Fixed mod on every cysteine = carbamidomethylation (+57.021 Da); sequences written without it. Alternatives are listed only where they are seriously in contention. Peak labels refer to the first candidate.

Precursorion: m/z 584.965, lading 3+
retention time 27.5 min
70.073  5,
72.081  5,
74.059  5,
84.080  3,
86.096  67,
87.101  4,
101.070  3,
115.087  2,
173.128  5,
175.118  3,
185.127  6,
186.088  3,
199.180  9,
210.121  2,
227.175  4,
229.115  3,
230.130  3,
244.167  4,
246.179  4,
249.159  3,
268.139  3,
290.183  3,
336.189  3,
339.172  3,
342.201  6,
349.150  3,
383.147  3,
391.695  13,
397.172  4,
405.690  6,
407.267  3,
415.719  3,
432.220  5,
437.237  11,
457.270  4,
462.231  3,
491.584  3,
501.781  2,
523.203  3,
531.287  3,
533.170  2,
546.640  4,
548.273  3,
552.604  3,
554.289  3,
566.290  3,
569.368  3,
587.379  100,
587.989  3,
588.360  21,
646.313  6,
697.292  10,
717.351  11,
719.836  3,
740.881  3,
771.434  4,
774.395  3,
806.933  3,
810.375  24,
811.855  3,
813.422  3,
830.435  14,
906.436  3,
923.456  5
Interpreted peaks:
ion	m/z
y1 +R	175.118
y3 +EQ	432.220
y4 +V	531.287
y5 +D	646.313
y6 +A	717.351
y7 +L	830.435
y7^2	415.719
b6	697.292
b6^2	349.150
b7 +I	810.375
b7^2	405.690
b8 +I	923.456
b8^2	462.231
b10^2 +LA	554.289
y13-NH3^2	774.395
b8-NH3	906.436
a1	74.059
internal LA	185.127
internal II-CO	199.180
internal II	227.175
imm. V	72.081
imm. L/I	86.096
imm. Q	101.070
imm. L/I M+1	87.101
ID: TSHEQNIILADVEQR 0.99
Mods: none | Intensity explained: 45% | Order not shown by the fragments: T1-N6, E13-Q14

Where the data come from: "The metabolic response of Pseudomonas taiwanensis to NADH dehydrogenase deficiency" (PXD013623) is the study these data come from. The biological source of the sample is Pseudomonas taiwanensis. The study tests whether the three respiratory-chain NADH dehydrogenases of the obligate aerobe Pseudomonas taiwanensis are essential, and how knocking out their genes affects physiology and metabolism. Proteomes of wild type and knockout strains were sampled at early, mid and late exponential growth. Sample conditions: strain: VLB120; material: cells. Proteolysis was carried out with trypsin. The mass spectrometer was 6550 iFunnel Q-TOF LC/MS.